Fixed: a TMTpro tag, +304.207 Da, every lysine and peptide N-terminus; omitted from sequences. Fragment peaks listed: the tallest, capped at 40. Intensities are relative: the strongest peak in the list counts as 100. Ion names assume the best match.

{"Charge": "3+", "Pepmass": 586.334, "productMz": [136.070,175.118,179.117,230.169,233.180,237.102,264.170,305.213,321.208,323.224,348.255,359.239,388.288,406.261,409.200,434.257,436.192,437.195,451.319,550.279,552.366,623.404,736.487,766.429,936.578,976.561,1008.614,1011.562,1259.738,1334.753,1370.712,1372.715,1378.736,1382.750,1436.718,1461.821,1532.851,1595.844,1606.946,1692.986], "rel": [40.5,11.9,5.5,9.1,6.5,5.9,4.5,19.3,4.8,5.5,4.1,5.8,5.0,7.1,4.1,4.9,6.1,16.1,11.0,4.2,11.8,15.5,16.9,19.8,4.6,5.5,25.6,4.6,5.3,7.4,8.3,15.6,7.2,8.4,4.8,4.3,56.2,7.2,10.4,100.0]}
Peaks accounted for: y1 +R 175.118, y3 +IA 359.239, b1 +E 434.257, y9-CH4SO 1259.738, b7-CH4SO 1334.753, a1 406.261, cleaved tag 305.213
First choice: EM[+15.9949]ANAKEIAR
Confidence: 90%
Theoretical neutral mass: 1755.9798 Da
Explained intensity: 12%
Observed mass: 1755.980 Da

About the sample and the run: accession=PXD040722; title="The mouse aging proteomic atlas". The sample was obtained from Mus musculus. Experimental condition: strain: C57BL/6J; genotype: wild type; mixed in run: ages 6, 15, 24 and 30 months. Proteins were subjected to digestion with trypsin. What were the spectra measured on? Orbitrap Fusion Lumos.